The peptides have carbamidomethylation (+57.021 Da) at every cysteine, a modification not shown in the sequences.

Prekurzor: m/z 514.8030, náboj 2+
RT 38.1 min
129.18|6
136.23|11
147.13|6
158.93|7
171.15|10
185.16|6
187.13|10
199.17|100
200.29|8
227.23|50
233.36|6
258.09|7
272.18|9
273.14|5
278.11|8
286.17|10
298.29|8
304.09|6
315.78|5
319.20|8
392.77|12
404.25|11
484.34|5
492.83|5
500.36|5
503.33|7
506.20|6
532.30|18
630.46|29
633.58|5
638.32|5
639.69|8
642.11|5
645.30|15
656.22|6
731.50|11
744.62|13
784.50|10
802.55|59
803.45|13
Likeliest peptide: LLATPESGIK (99%)
Mods: none
Chemical formula: C46H81N11O15
Calculated mass: 1027.5914 Da
Share of listed intensity explained: 60%
Residues whose order the peaks leave open: P5-E6, S7-I9
Labelled peaks: 147.13 [y1]; 404.25 [y4]; 630.46 [y6]; 315.78 [y6^2+]; 731.50 [y7]; 802.55 [y8]; 227.23 [b2]; 298.29 [b3]; 129.18 [y1-H2O]; 784.50 [y8-H2O]; 392.77 [y8-H2O^2+]; 199.17 [a2]; 803.45 [y8 isotope]

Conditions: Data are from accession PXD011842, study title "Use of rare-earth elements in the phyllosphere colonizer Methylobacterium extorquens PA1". The sample analysed here came from Methylorubrum extorquens PA1. Sample details: strain: PA1; material: bacterial cells. Enzyme: trypsin. Fragmentation was carried out by HCD, with Orbitrap Fusion as the instrument. Expect fragment mass errors of up to 0.5 m/z.